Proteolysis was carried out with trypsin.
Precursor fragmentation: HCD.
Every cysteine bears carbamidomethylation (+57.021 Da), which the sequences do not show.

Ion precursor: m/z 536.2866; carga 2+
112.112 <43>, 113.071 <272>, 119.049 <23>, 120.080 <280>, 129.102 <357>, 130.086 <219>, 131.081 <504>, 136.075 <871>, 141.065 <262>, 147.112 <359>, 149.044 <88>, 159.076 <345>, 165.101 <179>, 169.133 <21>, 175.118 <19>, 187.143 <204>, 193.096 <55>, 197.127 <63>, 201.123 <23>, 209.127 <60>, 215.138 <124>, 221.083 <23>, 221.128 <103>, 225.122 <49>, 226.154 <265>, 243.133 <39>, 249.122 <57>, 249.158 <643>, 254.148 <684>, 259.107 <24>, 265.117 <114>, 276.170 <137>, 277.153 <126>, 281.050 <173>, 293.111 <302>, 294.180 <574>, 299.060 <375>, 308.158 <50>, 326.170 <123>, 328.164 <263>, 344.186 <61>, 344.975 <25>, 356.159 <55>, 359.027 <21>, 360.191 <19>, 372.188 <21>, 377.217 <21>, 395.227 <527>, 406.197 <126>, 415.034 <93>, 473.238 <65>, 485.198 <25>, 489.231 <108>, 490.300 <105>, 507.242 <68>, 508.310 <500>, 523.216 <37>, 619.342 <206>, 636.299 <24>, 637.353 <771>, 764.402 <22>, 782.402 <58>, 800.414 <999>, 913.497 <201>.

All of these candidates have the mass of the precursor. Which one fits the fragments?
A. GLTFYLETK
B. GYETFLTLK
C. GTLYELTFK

C = GTLYELTFK.

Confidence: 99%
Matched peaks: [(120.080, "imm F"), (129.102, "y1-18"), (130.086, "y1-17"), (131.081, "a2"), (136.075, "imm Y"), (141.065, "b2-18"), (147.112, "y1"), (159.076, "b2"), (187.143, "TL-28 internal"), (197.127, "TL-18 internal"), (215.138, "TL internal"), (221.128, "TF-28 internal"), (225.122, "EL-18 internal"), (243.133, "EL internal"), (249.122, "TF internal"), (254.148, "b3-18"), (265.117, "YE-28 internal"), (276.170, "y2-18"), (277.153, "y2-17"), (293.111, "YE internal"), (294.180, "y2"), (377.217, "y3-18"), (395.227, "y3"), (406.197, "LYE internal"), (490.300, "y4-18"), (507.242, "TLYE internal"), (508.310, "y4"), (619.342, "y5-18"), (637.353, "y5"), (782.402, "y6-18"), (800.414, "y6"), (913.497, "y7")]